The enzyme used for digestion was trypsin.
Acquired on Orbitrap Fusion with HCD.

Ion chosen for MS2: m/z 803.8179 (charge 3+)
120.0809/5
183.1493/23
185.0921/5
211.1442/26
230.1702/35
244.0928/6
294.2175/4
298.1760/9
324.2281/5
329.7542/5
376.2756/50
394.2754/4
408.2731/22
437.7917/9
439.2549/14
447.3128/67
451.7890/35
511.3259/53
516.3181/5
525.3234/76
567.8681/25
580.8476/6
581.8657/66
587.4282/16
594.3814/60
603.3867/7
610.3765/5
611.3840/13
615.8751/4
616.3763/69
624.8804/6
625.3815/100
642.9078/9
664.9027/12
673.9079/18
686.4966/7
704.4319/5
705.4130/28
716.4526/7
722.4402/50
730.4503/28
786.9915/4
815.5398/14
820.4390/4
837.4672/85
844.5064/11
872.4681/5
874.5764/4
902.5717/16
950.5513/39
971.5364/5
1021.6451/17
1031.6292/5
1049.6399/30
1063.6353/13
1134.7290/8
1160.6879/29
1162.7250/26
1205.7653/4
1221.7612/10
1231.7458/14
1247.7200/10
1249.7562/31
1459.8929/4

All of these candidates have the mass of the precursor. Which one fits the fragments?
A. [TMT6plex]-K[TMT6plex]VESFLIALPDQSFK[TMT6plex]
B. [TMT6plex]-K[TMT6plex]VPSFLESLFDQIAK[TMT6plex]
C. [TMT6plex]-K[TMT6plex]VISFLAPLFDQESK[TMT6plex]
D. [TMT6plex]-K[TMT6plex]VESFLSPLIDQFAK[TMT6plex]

D, namely [TMT6plex]-K[TMT6plex]VESFLSPLIDQFAK[TMT6plex]. Matched b and y fragment ions: 14 for A, 10 for B, 4 for C and 28 for D.

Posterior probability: 99%
Assignments: 120.0809 (immonium F); 183.1493 (PL-CO internal); 185.0921 (SP internal); 211.1442 (PL internal); 230.1702 (intact tag); 244.0928 (DQ internal); 294.2175 (b1 2+); 298.1760 (LSP internal); 324.2281 (PLI internal); 376.2756 (y1); 408.2731 (b3 2+); 439.2549 (PLID internal); 447.3128 (y2); 451.7890 (b4 2+); 516.3181 (b5-H2O 2+); 525.3234 (b5 2+); 580.8476 (y8 2+); 581.8657 (b6 2+); 587.4282 (b1); 594.3814 (y3); 616.3763 (b7-H2O 2+); 625.3815 (b7 2+); 664.9027 (b8-H2O 2+); 673.9079 (b8 2+); 686.4966 (b2); 704.4319 (y4-H2O); 705.4130 (y4-NH3); 722.4402 (y4); 730.4503 (b9 2+); 786.9915 (b10 2+); 815.5398 (b3); 820.4390 (y5-NH3); 837.4672 (y5); 844.5064 (b11 2+); 874.5764 (a4); 902.5717 (b4); 950.5513 (y6); 1021.6451 (a5); 1031.6292 (b5-H2O); 1049.6399 (b5); 1063.6353 (y7); 1134.7290 (a6); 1160.6879 (y8); 1162.7250 (b6); 1221.7612 (a7); 1231.7458 (b7-H2O); 1247.7200 (y9); 1249.7562 (b7); 1459.8929 (b9)